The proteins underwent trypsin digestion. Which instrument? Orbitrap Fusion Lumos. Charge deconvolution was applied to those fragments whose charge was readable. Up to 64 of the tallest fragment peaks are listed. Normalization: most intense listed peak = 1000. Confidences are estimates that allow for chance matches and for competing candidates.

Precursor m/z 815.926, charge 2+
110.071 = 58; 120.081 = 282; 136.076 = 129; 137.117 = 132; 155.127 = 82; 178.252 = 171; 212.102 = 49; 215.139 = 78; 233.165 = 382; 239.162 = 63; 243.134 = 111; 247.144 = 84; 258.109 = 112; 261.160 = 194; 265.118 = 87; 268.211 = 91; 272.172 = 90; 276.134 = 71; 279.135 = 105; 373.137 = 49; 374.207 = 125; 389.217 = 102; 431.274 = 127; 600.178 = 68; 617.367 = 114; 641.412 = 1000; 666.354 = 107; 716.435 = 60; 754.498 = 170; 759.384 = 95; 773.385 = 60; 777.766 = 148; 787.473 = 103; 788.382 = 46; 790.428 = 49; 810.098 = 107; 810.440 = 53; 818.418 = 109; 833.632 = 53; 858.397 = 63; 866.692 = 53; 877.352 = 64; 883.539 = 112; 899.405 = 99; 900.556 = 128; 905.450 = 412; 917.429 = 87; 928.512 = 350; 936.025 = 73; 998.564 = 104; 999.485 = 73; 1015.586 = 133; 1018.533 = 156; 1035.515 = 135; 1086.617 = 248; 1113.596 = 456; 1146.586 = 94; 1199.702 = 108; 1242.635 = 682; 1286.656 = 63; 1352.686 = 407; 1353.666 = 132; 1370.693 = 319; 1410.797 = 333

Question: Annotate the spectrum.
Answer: 120.081: F immonium | 136.076: Y immonium | 137.117: y1-H2O | 155.127: y1 | 215.139: int. EI-CO | 233.165: a2 | 243.134: int. EI | 258.109: int. QE | 261.160: b2 | 268.211: y2 | 276.134: int. FQ | 373.137: int. QED | 374.207: int. PLY | 389.217: b3 | 431.274: y3 | 641.412: y5 | 754.498: y6 | 759.384: y12++ | 877.352: b7 | 883.539: y7 | 998.564: y8 | 1113.596: y9 | 1242.635: y10 | 1352.686: y11-H2O | 1353.666: y11-NH3 | 1370.693: y11

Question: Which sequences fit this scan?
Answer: {"LFQEDDEIPLYLK[Label:13C(6)15N(2)]": "99%"}

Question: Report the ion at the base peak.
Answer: m/z 641.412 = y5; the last 5 residues (PLYLK), charge 1+.

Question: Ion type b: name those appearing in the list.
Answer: b2, b3 and b7.